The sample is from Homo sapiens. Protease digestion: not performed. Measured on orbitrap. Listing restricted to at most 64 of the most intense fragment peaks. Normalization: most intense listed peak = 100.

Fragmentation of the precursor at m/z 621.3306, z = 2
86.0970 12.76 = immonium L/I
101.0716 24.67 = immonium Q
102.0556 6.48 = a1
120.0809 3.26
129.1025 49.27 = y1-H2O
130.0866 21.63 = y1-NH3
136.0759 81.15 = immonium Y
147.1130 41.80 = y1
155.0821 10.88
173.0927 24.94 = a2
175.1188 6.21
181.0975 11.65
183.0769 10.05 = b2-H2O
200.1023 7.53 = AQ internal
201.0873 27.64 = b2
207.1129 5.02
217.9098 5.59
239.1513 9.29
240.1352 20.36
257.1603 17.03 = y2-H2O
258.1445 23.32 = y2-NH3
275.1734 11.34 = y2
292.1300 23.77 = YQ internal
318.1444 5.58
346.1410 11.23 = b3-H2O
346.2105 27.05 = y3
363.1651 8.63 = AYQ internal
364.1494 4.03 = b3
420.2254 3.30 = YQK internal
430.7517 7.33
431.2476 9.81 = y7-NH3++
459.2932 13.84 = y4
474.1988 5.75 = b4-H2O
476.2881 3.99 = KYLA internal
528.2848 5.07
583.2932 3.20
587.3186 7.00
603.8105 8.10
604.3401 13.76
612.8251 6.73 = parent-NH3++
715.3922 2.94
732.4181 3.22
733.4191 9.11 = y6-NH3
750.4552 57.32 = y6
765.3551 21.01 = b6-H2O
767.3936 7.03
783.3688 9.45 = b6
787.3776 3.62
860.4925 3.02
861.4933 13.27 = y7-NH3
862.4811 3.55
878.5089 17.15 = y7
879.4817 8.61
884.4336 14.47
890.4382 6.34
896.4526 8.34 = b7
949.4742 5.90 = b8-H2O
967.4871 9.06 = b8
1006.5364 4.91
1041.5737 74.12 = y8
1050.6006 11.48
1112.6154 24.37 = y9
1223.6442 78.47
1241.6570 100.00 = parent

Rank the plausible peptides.
EAYQKYLAQK - very high